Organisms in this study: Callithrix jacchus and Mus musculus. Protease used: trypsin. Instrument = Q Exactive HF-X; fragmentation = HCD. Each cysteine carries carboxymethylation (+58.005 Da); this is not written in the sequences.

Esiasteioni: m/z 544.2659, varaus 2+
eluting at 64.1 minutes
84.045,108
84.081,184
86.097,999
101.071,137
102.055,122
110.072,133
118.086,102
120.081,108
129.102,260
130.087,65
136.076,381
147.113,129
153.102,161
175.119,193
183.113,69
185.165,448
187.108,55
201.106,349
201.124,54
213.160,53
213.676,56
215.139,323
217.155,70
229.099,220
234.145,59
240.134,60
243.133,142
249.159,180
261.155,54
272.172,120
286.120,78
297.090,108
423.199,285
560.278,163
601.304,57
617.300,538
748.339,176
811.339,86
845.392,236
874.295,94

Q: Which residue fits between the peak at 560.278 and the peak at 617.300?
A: The gap comes to 57.022. The residue that fits is glycine (G), residue mass 57.021.

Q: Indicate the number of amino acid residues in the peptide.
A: Its length is 11 residues.

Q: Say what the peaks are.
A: 86.097 is imm(L/I) | 617.300 is y7 | 201.106 is int(PM-28) | 215.139 is a2 | 423.199 is y9^2+ | 845.392 is y9 | 229.099 is int(PM) | 175.119 is y1 | 748.339 is y8 | 560.278 is y6 | 243.133 is b2 | 102.055 is imm(E) | 84.045 is imm(E-18) | 286.120 is int(PMG)

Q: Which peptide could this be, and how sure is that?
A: LEPMGPGSSGR
Conf.: 0.99
Alternatives: nothing close

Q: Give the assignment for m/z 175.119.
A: The peak at m/z 175.119 is assigned to y1, which represents the last residue (R), charge 1+.

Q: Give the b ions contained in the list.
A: b2.

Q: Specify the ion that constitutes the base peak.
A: Ion imm(L/I) is the peak at m/z 86.097: the immonium ion of leucine or isoleucine.